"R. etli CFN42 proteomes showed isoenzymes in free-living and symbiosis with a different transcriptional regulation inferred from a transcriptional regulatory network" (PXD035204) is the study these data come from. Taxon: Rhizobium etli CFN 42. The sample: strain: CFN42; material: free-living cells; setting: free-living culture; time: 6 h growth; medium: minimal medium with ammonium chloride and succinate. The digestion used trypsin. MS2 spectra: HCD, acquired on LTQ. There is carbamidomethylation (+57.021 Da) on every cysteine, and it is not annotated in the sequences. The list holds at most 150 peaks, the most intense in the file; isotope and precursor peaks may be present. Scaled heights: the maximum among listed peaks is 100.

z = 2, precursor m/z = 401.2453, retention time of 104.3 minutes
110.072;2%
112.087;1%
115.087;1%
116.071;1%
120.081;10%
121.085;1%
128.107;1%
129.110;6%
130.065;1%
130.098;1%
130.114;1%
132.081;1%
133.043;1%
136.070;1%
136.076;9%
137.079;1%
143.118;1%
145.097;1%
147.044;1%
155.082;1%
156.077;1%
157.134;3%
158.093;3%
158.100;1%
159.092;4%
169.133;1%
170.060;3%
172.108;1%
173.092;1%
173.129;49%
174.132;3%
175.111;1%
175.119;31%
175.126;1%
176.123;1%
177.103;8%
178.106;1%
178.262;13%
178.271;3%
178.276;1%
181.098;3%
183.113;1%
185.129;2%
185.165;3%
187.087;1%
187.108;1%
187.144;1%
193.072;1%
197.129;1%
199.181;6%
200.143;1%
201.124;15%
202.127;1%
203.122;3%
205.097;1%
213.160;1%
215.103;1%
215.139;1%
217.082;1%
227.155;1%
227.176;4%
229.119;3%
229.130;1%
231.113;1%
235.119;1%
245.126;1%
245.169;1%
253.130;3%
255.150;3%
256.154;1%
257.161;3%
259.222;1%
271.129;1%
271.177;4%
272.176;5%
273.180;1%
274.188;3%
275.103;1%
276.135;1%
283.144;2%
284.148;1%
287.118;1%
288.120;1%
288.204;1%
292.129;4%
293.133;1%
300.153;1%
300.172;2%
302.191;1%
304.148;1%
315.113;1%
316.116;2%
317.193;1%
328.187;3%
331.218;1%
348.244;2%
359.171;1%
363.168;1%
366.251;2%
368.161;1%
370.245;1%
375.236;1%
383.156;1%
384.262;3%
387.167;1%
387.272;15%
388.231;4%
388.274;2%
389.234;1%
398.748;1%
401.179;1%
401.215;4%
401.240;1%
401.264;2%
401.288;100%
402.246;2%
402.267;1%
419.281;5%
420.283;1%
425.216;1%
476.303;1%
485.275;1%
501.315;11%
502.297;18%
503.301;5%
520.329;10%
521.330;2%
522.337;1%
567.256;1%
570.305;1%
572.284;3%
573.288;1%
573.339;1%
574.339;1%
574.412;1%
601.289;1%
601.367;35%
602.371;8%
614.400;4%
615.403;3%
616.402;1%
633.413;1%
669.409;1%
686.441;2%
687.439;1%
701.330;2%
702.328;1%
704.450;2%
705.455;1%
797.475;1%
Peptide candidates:
- SLVDLVR (good)
Modifications: none
Theoretical neutral mass: 800.4756 Da
Error: +0.6 ppm
Organism: Rhizobium etli
Ions assigned: 173.129 a2 | 601.367 y5 | 175.119 y1 | 502.297 y4 | 387.272 y3 | 201.124 b2 | 602.371 y5 M+1 | 503.301 y4 M+1 | 274.188 y2 | 229.119 int DL | 257.161 y2-NH3 | 328.187 int LVD | 174.132 a2 M+1 | 158.093 y1-NH3 | 185.165 int LV-CO | 388.274 y3 M+1 | 202.127 b2 M+1 | 215.103 int VD | 370.245 y3-NH3 | 112.087 immonium R-NH3 | 213.160 int LV | 176.123 y1 M+1 | 183.113 b2-H2O | 485.275 y4-NH3 | 187.108 int VD-CO